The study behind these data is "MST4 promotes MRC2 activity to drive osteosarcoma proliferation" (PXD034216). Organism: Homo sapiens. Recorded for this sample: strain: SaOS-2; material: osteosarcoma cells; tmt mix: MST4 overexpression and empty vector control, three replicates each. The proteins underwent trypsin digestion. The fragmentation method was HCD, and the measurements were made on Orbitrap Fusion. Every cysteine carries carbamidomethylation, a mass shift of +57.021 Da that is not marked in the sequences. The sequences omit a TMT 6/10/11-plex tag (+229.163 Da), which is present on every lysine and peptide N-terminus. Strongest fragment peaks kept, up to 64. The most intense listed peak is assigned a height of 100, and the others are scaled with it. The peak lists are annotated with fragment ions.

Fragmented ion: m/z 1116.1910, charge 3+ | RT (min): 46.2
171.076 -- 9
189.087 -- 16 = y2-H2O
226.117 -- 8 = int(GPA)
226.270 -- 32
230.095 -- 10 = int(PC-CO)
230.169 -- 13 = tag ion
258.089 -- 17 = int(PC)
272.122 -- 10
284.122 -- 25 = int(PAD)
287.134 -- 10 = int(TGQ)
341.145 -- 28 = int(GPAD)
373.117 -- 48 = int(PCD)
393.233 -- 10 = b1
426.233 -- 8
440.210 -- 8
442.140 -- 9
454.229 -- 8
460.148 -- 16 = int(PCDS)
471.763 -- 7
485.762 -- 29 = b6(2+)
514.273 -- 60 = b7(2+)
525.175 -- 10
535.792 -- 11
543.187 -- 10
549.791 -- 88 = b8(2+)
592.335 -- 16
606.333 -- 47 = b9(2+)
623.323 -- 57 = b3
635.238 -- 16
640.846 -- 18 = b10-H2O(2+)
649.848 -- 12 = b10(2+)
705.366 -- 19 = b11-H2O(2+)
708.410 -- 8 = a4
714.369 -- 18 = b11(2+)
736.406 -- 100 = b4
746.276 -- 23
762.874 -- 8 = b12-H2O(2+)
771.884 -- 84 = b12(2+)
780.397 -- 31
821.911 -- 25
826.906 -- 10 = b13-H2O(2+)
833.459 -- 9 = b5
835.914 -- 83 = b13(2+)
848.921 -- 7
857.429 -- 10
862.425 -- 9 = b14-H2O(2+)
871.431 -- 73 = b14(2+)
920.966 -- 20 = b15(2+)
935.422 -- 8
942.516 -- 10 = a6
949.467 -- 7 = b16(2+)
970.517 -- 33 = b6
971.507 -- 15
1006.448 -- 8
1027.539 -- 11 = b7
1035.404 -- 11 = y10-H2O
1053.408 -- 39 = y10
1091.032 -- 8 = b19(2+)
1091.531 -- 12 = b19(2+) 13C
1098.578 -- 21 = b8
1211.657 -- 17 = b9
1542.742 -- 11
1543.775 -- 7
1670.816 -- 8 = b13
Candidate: YTELPHGAISEDQAVGPADIPCDSTGQTST
Confidence: 0.99
Modifications: only the fixed ones
Elemental formula: C138[13C]4H221N36[15N]O54S
Calculated mass: 3345.5510 Da
Intensity explained: 79%
Protein match: dCTP pyrophosphatase 1 (DCTPP1, Q9H773)
Protein positions: 141-170
Taxon: Homo sapiens
Observed mass: 3345.551 Da
Stretches of unproven order: T2-E3, P17-D19, P21-T30